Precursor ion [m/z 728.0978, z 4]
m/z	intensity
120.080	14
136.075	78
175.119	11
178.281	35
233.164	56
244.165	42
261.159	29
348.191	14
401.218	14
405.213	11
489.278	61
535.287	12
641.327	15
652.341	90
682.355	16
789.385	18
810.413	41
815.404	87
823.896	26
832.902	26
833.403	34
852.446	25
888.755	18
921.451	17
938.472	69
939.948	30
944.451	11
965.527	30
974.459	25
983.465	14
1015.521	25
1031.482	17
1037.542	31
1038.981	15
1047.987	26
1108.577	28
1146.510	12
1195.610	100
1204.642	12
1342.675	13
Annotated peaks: {"175.119": "y1+", "489.278": "y4+", "652.341": "y5+", "815.404": "y6+", "944.451": "y7+", "1031.482": "y8+", "1146.510": "y9+", "641.327": "b5+", "789.385": "b13++", "832.902": "b14++", "939.948": "b16++", "983.465": "b17++", "1047.987": "b18++", "823.896": "b14-H2O++", "974.459": "b17-H2O++", "1038.981": "b18-H2O++", "136.075": "imm(Y)", "833.403": "b14++ 13C"}
First choice: MMLHKPITLHDMESVDSEYYNSLR (0.90)
Chemical formula: C126H197N33O40S3
Monoisotopic mass: 2908.3558 Da
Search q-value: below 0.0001
Protein match: E3 ubiquitin-protein ligase NEDD4 (NEDD4, P46934)
Taxon: Homo sapiens
Neutral mass: 2908.362 Da
Order not fixed by the main ion series: M1-K5, P6-E13, N21-L23

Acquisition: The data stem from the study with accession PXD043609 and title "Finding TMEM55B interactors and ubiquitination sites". Organism of origin: Homo sapiens. Sample details: strain: U2OS; material: cells; genotype: overexpression of TMEM55B-GFP; extract: GFP immunoprecipitation, gel bands. Enzymatic digestion was performed using trypsin. The instrument was Orbitrap Fusion Lumos, and the fragmentation method was HCD.